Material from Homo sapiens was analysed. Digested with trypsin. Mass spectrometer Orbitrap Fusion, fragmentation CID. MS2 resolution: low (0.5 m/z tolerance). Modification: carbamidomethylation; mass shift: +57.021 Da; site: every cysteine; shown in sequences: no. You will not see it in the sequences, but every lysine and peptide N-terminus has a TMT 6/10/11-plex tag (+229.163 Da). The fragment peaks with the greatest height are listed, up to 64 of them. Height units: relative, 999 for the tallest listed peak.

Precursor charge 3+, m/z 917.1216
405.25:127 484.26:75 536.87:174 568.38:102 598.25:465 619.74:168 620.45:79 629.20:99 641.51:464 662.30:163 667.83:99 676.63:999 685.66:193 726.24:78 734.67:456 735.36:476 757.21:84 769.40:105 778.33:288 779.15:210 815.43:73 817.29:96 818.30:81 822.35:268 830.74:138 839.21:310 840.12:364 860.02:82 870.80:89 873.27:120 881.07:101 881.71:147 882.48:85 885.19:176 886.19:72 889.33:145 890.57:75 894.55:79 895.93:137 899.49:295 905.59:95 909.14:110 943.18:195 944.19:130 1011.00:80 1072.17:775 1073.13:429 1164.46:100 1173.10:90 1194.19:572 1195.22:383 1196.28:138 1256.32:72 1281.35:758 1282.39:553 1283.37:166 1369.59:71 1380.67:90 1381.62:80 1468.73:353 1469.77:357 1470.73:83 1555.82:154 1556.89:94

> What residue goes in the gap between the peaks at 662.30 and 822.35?
The spacing comes out at 160.05. That corresponds to cysteine (C) with carbamidomethylation, residue mass 160.03.

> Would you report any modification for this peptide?
No, there is none to report.

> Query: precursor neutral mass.
The calculation (m/z − 1.00728) × 3 returns 2748.343 Da.

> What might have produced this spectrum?
- LTGQQGEEPSLVSPSTSCGSLTER (prob. 0.99)

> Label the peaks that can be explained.
b4 = 629.20, y12²⁺ = 641.51, y6 = 662.30, b12²⁺ = 735.36, b5 = 757.21, b13-H2O²⁺ = 769.40, b13²⁺ = 778.33, y7 = 822.35, y16²⁺ = 839.21, b15²⁺ = 870.80, y17-H2O²⁺ = 894.55, y8 = 909.14, b7 = 943.18, b7 13C = 944.19, b8 = 1072.17, b8 13C = 1073.13, b21²⁺ = 1173.10, y11 = 1194.19, y11 13C = 1195.22, b10 = 1256.32, y12 = 1281.35, y12 13C = 1282.39, b11 = 1369.59, b12 = 1468.73, b12 13C = 1469.77

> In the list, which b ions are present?
b4, b5, b7, b8, b10, b11, b12, b13, b15 and b21.